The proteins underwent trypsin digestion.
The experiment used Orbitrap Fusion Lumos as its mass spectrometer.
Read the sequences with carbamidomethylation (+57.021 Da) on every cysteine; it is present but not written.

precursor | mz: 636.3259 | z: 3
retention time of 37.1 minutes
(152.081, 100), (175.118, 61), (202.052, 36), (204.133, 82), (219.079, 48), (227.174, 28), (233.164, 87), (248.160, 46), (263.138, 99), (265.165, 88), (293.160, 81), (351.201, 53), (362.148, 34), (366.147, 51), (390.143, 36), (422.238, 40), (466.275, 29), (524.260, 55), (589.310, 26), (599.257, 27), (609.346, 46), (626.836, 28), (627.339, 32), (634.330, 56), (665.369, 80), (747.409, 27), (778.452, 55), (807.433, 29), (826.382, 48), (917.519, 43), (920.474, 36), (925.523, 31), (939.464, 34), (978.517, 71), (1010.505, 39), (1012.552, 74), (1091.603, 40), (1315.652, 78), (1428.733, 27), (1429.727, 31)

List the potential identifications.
#1 AM[Oxidation]FILSSESFLQAYKR, probability 0.99

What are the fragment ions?
175.118: y1+, 219.079: b2+, 366.147: b3+, 466.275: y3+, 665.369: y5+, 778.452: y6+, 925.523: y7+, 1012.552: y8+, 1315.652: y11+, 1428.733: y12+, 1429.727: y12+ isotope

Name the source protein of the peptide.
Peptidase subfamily M23B-like protein (Fjoh_1067, A5FL26), residues 125 to 140.

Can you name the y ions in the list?
y1, y3, y5, y6, y7, y8, y11 and y12.

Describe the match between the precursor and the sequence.
Theoretical m/z 636.3292; mass error -5.2 ppm.

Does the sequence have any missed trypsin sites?
Missed after K15; count 1.